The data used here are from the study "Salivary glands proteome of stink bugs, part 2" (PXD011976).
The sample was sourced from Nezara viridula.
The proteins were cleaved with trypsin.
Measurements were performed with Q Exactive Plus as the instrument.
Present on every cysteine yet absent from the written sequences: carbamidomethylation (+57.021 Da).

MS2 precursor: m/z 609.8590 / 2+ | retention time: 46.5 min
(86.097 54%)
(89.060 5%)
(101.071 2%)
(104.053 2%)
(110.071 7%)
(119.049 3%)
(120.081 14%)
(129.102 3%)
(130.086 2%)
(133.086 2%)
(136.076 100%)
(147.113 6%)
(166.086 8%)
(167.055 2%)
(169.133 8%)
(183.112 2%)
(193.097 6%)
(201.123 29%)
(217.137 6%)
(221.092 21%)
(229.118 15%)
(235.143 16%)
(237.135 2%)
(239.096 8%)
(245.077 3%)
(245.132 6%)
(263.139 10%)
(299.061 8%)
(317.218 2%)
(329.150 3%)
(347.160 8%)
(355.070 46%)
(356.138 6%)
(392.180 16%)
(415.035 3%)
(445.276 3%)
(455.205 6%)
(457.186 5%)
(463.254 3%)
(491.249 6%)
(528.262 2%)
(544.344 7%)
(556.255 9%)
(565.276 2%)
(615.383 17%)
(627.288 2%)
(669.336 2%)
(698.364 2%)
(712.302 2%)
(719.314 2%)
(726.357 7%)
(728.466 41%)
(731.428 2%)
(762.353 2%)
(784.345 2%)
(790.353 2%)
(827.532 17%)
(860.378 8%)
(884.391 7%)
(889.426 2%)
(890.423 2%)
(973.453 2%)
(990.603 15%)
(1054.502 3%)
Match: N(+0.98)LYVIAVQGIK
Conf.: 98%
Other contenders: -
Precursor mass error: +1.2 ppm
Matched intensity: 59%
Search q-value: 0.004
From protein: Large ribosomal subunit protein uL14 (NEZAVI_LOCUS12186, A0A9P0HLD0)
Position in protein: 36-46
Taxon: Nezara viridula
Order not fixed by the main ion series: N1-L2, G9-I10
Assignments: y1 147.113 | y3 317.218 | y4 445.276 | y5 544.344 | y6 615.383 | y7 728.466 | y8 827.532 | y9 990.603 | b2 229.118 | b3 392.180 | b4 491.249 | y1-H2O 129.102 | y1-NH3 130.086 | a2 201.123 | a4 463.254 | internal-YV-CO 235.143 | internal-YV 263.139 | L/I immonium 86.097 | Q immonium 101.071 | Y immonium 136.076